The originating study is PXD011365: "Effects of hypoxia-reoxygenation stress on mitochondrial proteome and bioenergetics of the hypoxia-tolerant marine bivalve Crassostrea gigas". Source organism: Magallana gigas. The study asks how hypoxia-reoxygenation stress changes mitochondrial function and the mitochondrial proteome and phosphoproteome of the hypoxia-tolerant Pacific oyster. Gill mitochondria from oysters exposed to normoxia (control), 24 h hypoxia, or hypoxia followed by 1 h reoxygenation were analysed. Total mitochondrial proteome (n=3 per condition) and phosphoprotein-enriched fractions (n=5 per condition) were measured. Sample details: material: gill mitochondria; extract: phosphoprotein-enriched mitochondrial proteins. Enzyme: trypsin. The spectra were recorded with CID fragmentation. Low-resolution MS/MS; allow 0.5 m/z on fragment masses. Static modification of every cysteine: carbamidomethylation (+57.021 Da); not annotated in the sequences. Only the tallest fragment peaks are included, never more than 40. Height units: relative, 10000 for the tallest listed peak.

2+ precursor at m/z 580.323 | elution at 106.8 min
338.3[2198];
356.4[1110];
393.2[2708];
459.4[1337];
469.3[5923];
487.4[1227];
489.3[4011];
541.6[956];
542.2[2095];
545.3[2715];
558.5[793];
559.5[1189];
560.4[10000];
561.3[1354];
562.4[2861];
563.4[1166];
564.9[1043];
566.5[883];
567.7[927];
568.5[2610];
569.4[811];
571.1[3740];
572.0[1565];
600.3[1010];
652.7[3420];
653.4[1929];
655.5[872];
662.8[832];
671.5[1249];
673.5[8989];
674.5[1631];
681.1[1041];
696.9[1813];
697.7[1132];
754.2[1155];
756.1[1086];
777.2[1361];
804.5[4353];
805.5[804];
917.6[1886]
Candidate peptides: {"ELLMLADNLK": "almost certain"}
Mods: none; Calculated mass: 1158.6318 Da; Cleavages seen: 5 of 9; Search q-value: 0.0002; Observed mass: 1158.631 Da; Stretches of unproven order: E1-L2, D7-K10
Fragment assignments:
338.3: b3-H2O
356.4: b3
459.4: y8²⁺ or a4
469.3: b4-H2O
487.4: b4
489.3: y4
560.4: y5
561.3: y5 M+1
571.1: p-H2O²⁺
600.3: b5
655.5: y6-H2O
671.5: b6
673.5: y6
674.5: y6 M+1
804.5: y7
805.5: y7 M+1
917.6: y8